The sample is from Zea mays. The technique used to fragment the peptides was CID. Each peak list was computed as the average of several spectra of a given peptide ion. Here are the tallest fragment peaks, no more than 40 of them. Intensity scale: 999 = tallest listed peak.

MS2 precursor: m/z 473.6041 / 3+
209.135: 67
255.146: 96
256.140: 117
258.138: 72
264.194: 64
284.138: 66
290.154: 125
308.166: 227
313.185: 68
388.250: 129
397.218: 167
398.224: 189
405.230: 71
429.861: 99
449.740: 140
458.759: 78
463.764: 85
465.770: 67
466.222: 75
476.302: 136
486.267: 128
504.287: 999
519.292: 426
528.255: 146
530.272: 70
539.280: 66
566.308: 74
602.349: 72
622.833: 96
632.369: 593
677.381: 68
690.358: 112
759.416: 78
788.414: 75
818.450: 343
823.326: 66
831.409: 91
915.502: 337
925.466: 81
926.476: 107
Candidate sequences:
1. HVAPVPWLMLQK: very high
Modified residues: none
Chemical formula: C68H107N17O14S
Intensity explained: 66%
Bond coverage: 6 of 11
Stretches of unproven order: H1-A3, P4-V5, L10-K12
What each peak is: 388.250 = y3, 519.292 = y4, 632.369 = y5, 818.450 = y6, 915.502 = y7, 308.166 = b3, 504.287 = b5, 258.138 = y2-NH3, 449.740 = y7-NH3^2, 290.154 = b3-H2O, 209.135 = a2, 256.140 = int. PW-CO, 284.138 = int. PW, 397.218 = int. PWL, 486.267 = int. LMLQ, 528.255 = int. PWLM